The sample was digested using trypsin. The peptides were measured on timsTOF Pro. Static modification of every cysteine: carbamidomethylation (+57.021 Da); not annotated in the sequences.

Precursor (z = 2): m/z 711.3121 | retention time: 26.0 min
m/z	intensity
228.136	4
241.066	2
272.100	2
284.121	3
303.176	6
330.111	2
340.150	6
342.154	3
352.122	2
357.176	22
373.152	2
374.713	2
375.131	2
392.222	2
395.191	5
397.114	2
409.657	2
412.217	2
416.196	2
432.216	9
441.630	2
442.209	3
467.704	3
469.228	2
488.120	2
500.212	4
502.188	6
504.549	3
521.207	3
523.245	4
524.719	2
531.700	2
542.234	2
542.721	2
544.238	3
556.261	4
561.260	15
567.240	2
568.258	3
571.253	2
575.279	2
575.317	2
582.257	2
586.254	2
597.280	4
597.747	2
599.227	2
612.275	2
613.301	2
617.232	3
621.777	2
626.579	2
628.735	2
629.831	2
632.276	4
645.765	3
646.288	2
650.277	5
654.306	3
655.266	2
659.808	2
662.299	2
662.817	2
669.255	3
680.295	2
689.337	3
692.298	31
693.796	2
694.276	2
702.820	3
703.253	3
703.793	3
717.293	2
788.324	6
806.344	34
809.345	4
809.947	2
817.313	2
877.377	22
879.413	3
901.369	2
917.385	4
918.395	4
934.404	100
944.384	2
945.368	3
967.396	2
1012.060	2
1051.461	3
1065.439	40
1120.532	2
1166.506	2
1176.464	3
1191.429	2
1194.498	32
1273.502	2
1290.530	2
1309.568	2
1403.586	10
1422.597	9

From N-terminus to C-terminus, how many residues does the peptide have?
12 residues long.

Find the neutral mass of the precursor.
Multiplying (m/z − 1.00728) by 2 gives a neutral mass of 1420.610 Da.

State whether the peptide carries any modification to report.
No, none.

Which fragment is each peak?
b2: 228.136
y2: 303.176
b3-NH3: 340.150
b3: 357.176
internal NEM: 375.131
y3: 432.216
y8++: 467.704
y9-NH3++: 524.719
y4-NH3: 544.238
y4: 561.260
y10++: 597.747
y11-H2O++: 645.765
y5: 692.298
y6-H2O: 788.324
y6: 806.344
y7: 877.377
y8-NH3: 917.385
y8: 934.404
y9: 1065.439
y10-H2O: 1176.464
y10: 1194.498
y11-H2O: 1290.530

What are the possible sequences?
LNEMGANMEEQR, very high

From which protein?
Heavy metal-binding protein HIP isoform X1 (LOC123743801, A0ABM3F4X4, Salmo salar), residues 93 to 104; it is shared, with other genes numbering 1.